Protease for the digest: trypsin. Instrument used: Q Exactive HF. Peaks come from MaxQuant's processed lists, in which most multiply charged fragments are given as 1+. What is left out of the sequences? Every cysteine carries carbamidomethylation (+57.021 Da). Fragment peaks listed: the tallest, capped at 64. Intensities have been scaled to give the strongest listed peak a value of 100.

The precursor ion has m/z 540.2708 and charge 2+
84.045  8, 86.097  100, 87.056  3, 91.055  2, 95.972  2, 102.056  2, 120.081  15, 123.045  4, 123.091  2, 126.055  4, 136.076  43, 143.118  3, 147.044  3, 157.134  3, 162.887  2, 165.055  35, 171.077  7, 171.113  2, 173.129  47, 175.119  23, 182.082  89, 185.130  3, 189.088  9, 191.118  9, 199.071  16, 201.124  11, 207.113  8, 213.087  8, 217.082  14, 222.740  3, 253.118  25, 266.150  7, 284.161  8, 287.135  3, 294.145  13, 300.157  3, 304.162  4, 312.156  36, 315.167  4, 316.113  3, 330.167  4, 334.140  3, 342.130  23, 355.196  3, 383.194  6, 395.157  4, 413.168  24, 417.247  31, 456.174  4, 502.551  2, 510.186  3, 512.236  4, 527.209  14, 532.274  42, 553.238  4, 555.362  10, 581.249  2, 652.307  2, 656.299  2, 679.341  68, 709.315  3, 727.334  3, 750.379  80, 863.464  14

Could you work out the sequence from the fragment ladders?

The precursor's neutral mass is 1078.527 Da, given m/z 540.2708 and charge 2+.

We read the y series from the C-terminus, starting from water plus a proton (19.018):
y1 175.119: +156.101 = R
y2 304.162: +129.043 = E
y3 417.247: +113.085 = L/I
y4 532.274: +115.027 = D
y5 679.341: +147.067 = F
y6 750.379: +71.038 = A
y7 863.464: +113.085 = L/I
Remaining mass between the last y ion and MH+: 216.07 = a gap that could be D + T, or E + S

b series, reading in from the N-terminus, initial value a proton (1.007):
b2 217.082: +216.075 = a gap that could be D + T, or E + S
b3 330.167: +113.085 = L/I

Result: <gap 216.075>LAFDLER, incomplete where a mass is shown. Mass does not tell L from I, so L stands for either.

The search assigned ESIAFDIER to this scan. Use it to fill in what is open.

Gap 216.075 -> ES (216.075)
The peptide's calculated mass is 1078.529 Da.

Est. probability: 99%
Fragment assignments:
84.045	imm. E-H2O
86.097	imm. L/I
102.056	a1
120.081	imm. F
157.134	IA-CO internal
173.129	SI-CO internal
175.119	y1
185.130	IA internal
189.088	a2
199.071	b2-H2O
201.124	SI internal
217.082	b2
287.135	y2-NH3
304.162	y2
312.156	b3-H2O
330.167	b3
334.140	AFD internal
383.194	b4-H2O
417.247	y3
532.274	y4
679.341	y5
750.379	y6
863.464	y7